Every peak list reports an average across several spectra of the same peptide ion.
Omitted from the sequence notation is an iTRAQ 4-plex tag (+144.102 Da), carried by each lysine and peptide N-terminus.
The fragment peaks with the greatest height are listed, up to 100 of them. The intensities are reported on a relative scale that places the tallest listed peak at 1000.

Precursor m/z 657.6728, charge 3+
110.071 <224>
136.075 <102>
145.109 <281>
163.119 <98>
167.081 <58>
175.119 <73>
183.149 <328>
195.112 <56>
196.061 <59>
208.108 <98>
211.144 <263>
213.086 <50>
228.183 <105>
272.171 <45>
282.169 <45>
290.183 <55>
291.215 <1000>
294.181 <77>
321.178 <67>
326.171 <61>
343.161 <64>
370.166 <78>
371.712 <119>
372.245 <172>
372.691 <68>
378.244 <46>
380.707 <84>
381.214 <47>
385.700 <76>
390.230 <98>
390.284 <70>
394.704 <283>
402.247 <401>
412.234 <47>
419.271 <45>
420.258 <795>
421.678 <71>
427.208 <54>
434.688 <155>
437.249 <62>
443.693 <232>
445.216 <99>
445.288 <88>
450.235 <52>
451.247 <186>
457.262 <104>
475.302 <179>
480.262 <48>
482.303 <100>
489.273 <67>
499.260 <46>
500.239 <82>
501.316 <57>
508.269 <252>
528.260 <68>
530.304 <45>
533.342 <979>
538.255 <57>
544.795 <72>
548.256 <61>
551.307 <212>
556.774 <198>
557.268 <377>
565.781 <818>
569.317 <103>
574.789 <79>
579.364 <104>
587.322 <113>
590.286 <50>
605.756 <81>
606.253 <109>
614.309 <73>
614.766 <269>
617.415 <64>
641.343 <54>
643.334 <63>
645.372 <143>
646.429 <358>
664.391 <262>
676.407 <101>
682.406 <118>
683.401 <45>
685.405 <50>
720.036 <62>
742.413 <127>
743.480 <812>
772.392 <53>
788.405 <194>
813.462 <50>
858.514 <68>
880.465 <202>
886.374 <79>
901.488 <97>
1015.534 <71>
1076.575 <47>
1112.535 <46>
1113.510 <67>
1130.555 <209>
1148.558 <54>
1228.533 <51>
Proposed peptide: SRS[+79.9663]TTELNDPLIEK (very weak) / S[+79.9663]RSTTELNDPLIEK (very weak) / SRSTT[+79.9663]ELNDPLIEK (very weak) / SRST[+79.9663]TELNDPLIEK (very weak)
Marked peaks under the best match: 145.109 (intact tag), 183.149 (int. PL-CO), 211.144 (int. PL), 213.086 (int. DP), 291.215 (y1), 326.171 (int. DPL), 343.161 (int. LND), 370.166 (b5-H2O 2+), 372.245 (y5 2+), 394.704 (b6-H3PO4 2+), 402.247 (y2-H2O), 420.258 (y2), 434.688 (b6-H2O 2+), 443.693 (b6 2+), 451.247 (b7-H3PO4 2+), 457.262 (b3-H3PO4), 500.239 (b7 2+), 508.269 (b8-H3PO4 2+), 533.342 (y3), 548.256 (b8-H2O 2+), 565.781 (b9-H3PO4 2+), 605.756 (b9-H2O 2+), 606.253 (b9-NH3 2+), 614.309 (b10-H3PO4 2+), 614.766 (b9 2+), 646.429 (y4), 743.480 (y5), 788.405 (b6-H3PO4), 858.514 (y6), 886.374 (b6), 901.488 (b7-H3PO4), 1015.534 (b8-H3PO4), 1113.510 (b8), 1130.555 (b9-H3PO4), 1228.533 (b9)

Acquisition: The sample under study is from Mus musculus. The experiment used HCD for fragmentation.